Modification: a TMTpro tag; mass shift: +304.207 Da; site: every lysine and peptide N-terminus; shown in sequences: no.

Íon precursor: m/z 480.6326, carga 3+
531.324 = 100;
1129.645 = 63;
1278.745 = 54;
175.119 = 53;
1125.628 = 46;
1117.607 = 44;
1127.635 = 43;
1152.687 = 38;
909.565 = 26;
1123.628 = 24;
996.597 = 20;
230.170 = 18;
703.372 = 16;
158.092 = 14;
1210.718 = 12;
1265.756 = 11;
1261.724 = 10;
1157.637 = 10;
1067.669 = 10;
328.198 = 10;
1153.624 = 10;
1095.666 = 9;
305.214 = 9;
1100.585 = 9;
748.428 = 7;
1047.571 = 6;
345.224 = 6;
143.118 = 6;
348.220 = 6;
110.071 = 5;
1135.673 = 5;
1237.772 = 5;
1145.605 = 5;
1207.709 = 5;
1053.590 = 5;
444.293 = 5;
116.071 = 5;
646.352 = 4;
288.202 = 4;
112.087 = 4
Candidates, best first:
1) KGDSVGLR, very high, 99%
PTMs: only the fixed ones | Chemical formula: C50[13C]14H112N14[15N]4O18 | Calculated monoisotopic mass: 1438.8753 Da | Error: +0.5 ppm | Matched intensity: 44% | Backbone bonds with an ion: 7 of 7 | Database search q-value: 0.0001 | Order taken from the database: none
Fragment annotation:
| m/z | ion |
|---|---|
| 112.09 | Imm-R-NH3 |
| 158.09 | y1-NH3+ |
| 175.12 | y1+ |
| 288.20 | y2+ |
| 305.21 | intact tag |
| 328.20 | y3-NH3+ |
| 345.22 | y3+ |
| 444.29 | y4+ |
| 531.32 | y5+ |
| 646.35 | y6+ |
| 703.37 | y7+ |
| 909.57 | b3+ |
| 996.60 | b4+ |
| 1067.67 | a5+ |
| 1095.67 | b5+ |
| 1152.69 | b6+ |

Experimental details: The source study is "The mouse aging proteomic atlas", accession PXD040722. The analysed material came from Mus musculus. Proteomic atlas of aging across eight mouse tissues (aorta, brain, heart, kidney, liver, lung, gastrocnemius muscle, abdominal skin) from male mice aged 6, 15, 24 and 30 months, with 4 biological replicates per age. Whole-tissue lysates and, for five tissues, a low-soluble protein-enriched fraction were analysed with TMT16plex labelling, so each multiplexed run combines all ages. Experimental condition: strain: C57BL/6J; genotype: wild type; mixed in run: ages 6, 15, 24 and 30 months. Protein cleavage by trypsin. Data acquired on Orbitrap Fusion Lumos.